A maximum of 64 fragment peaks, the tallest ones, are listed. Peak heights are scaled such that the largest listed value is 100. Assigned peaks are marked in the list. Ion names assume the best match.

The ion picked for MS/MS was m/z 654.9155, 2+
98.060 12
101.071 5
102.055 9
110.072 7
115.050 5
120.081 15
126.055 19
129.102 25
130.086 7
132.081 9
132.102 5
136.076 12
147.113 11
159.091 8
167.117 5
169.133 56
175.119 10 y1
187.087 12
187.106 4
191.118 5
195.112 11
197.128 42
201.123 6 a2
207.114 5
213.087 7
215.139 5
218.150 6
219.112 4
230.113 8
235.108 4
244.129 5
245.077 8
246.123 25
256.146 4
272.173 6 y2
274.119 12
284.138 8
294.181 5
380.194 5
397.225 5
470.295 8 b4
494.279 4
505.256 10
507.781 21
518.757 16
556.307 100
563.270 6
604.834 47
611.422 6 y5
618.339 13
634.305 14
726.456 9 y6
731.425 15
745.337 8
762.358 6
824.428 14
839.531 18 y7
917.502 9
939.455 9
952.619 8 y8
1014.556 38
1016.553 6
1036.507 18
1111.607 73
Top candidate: LDKIIDLIIPR
How sure: 90%
Chemical formula: C61H109N15O16
Theoretical neutral mass: 1307.8177 Da
Precursor mass error: -0.9 ppm
Matched intensity: 8%
Bond coverage: 6 of 10
Taxon: Mus musculus
Neutral mass: 1307.816 Da
Order not shown by the fragments: L1-K3

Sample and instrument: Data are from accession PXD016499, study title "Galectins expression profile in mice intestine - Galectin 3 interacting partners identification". Biological source: Mus musculus. Experimental condition: strain: C57BL/6; material: jejunum enterocytes. Digest: trypsin. Precursors were fragmented using HCD.